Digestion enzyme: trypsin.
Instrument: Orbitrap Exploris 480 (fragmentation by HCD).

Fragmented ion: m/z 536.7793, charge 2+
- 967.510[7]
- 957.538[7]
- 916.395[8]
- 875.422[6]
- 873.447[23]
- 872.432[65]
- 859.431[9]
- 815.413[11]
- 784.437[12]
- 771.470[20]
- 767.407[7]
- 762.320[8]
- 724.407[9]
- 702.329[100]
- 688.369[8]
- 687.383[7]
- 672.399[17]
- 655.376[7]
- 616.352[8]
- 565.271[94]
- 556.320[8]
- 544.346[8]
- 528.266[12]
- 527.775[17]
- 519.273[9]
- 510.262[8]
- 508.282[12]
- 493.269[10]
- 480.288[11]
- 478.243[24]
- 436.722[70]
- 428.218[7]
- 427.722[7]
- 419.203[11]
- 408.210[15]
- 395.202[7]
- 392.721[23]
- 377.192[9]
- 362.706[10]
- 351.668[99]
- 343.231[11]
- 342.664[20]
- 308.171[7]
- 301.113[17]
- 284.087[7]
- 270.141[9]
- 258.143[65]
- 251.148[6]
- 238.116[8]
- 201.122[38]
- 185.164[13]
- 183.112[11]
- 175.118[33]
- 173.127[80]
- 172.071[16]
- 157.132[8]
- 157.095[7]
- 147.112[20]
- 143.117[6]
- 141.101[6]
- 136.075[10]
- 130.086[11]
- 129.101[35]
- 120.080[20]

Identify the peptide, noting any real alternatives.
SLGLHSTAMR (probable)

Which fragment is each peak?
a2 at 173.127, y1 at 175.118, b2-H2O at 183.112, b2 at 201.122, int. LH at 251.148, b3 at 258.143, int. GLH at 308.171, y6-H2O²⁺ at 342.664, y6²⁺ at 351.668, y3 at 377.192, int. GLHS at 395.202, y7²⁺ at 408.210, y8²⁺ at 436.722, y4 at 478.243, a5 at 480.288, b5 at 508.282, parent-H2O²⁺ at 527.775, parent-NH3²⁺ at 528.266, y5 at 565.271, y6 at 702.329, b8 at 767.407, y7 at 815.413, y8 at 872.432, y9-H2O at 967.510

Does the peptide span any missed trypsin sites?
Missed cleavages: none.

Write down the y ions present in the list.
y1, y3, y4, y5, y6, y7 and y8.

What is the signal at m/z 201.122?
m/z 201.122 corresponds to b2, i.e. the first 2 residues (SL), charge 1+.

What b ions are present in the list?
b2, b3, b5 and b8.